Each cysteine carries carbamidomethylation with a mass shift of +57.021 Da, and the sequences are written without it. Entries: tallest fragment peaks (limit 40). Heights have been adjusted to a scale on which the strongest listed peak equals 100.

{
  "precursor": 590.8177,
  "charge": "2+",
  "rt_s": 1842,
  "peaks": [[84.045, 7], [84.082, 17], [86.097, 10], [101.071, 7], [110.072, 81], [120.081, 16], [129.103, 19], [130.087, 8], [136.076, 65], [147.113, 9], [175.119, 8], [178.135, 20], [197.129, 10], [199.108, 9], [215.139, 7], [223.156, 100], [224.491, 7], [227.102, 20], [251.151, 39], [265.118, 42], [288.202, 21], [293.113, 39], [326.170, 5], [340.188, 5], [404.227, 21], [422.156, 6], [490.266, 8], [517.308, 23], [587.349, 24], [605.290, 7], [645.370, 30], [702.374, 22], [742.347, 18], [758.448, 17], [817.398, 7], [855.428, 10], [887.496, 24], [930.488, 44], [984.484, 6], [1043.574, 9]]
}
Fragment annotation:
* 175.119 = y1 +R
* 288.202 = y2 +L
* 587.349 = y5 +GLE
* 702.374 = y6 +D
* 817.398 = y7 +D
* 930.488 = y8 +I
* 1043.574 = y9 +I
* 251.151 = b2 +HI
* 223.156 = a2
* 84.045 = imm(E-H2O)
* 86.097 = imm(L/I)
* 110.072 = imm(H)
Candidates, best first: {"HIIDDGLELR": "very strong, 99%"}
Modified residues: none
Formula: C51H85N15O17
Matched intensity: 44%
Backbone bonds with an ion: 7 of 9
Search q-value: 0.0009
Looks chimeric with: YEELQITAGR (2+, m/z 590.31): b2 293.113, y4 404.227, b3 422.156, y5 517.308, y6 645.370, y7 758.448, y8 887.496

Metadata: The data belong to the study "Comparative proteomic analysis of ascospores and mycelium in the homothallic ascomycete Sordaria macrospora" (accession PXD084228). Sample organism: Sordaria macrospora. Recorded for this sample: genotype: wild type; medium: SWG medium. The protease here was trypsin. Instrument: Q Exactive HF; fragmentation: HCD.